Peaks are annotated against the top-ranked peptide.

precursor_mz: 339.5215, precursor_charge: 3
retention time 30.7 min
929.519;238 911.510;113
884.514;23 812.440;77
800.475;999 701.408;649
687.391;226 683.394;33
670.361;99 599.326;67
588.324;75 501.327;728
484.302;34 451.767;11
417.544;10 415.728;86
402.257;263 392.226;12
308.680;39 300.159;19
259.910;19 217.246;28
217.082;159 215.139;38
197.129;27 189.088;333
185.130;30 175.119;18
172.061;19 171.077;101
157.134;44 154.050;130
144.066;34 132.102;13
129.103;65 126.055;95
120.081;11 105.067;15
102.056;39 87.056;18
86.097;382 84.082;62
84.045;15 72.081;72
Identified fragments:
mz,ion
501.327,y4+
308.680,y5++
687.391,y6+
800.475,y7+
929.519,y8+
217.082,b2+
484.302,y4-NH3+
599.326,y5-NH3+
670.361,y6-NH3+
392.226,y7-NH3++
911.510,y8-H2O+
189.088,a2+
157.134,internal-LA-CO
185.130,internal-LA
72.081,imm V
84.045,imm E-H2O
86.097,imm L/I
102.056,imm E
Putative peptide: SELADARRV - 0.99
PTMs: none
Molecular formula: C41H73N15O15
Monoisotopic mass: 1015.5411 Da
Mass error: +1.6 ppm
Intensity explained: 65%
Backbone bonds with an ion: 5 of 8
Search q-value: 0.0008
Protein: Lamin-B2 (LMNB2, Q03252)
Protein positions: 98-106
Taxon: Homo sapiens

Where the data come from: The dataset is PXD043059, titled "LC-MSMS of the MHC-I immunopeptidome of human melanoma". The sample analysed here came from Homo sapiens. Sample conditions: extract: MHC class I immunoprecipitated peptides. No digest: the peptides were measured without adding a protease. The experiment used orbitrap as its mass spectrometer.